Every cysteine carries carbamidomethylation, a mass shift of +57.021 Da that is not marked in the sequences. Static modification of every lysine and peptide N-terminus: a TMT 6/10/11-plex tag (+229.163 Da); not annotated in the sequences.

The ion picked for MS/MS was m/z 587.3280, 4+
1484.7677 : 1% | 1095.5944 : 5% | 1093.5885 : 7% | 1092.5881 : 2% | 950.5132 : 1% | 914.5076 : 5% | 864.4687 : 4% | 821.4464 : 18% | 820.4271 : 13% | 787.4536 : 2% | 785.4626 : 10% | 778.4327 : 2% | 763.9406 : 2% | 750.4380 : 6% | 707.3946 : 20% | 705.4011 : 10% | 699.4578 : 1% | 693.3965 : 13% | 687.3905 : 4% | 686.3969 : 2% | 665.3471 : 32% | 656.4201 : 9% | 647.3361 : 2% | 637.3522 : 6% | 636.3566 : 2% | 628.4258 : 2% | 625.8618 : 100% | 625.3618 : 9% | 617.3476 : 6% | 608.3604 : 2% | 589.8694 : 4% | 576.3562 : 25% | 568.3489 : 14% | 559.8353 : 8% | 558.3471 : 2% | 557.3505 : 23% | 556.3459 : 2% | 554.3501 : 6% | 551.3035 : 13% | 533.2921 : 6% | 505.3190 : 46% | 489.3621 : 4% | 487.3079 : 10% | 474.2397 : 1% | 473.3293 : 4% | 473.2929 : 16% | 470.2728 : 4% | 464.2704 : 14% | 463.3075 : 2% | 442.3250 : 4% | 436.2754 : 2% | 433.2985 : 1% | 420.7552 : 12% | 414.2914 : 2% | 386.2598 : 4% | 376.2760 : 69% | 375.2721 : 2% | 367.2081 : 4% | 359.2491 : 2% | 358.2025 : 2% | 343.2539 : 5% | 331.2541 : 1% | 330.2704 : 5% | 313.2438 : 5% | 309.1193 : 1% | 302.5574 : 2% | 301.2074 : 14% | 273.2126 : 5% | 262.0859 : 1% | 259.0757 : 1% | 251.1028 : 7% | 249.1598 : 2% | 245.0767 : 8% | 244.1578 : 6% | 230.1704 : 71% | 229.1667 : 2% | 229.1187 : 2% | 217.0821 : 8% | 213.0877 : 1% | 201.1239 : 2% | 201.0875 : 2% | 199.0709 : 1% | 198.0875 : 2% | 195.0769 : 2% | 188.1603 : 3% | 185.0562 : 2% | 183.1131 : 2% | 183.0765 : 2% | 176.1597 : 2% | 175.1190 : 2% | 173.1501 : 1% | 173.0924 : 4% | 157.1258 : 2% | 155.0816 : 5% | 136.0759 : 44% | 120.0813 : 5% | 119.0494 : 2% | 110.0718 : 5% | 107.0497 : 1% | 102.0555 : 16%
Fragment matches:
ion	m/z
b7++	625.8618
whole tag	230.1704
y1+	376.2760
y2+	505.3190
Y immonium	136.0759
b4+	665.3471
y3+	576.3562
b8++	707.3946
b10++	821.4464
E immonium	102.0555
internal KD	473.2929
b1+	301.2074
b6++	568.3489
b2+	464.2704
y5+	820.4271
b3+	551.3035
y4+	705.4011
y2-H2O+	487.3079
internal DE	245.0767
b6-NH3++	559.8353
internal DE-CO	217.0821
internal YS	251.1028
b7-NH3++	617.3476
y2-H2O++	244.1578
b3-H2O+	533.2921
a4+	637.3522
a5+	750.4380
a1+	273.2126
internal EA-CO	173.0924
y4-H2O+	687.3905
a2+	436.2754
internal EA	201.0875
internal KDY	636.3566
y1-NH3+	359.2491
b5+	778.4327
internal ID-CO	201.1239
internal EA-H2O	183.0765
b9++	763.9406
internal ID	229.1187
y3-H2O+	558.3471
b4-H2O+	647.3361
Top hit: AYSNIKDYIDEAEK
Confidence: secure
Modifications: only the fixed ones
Molecular formula: C97[13C]12H171N20[15N]3O33
Precursor error: +4.5 ppm
Backbone bonds with an ion: 13 of 13
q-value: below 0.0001
Protein: Laminin subunit alpha-2 (Lama2, Q60675)
Location: 1923-1936
Order taken from the database: none

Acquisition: The material is from Mus musculus. Experimental condition: material: skeletal muscle. The enzyme used for digestion was trypsin. Instrument for these spectra: Q Exactive HF.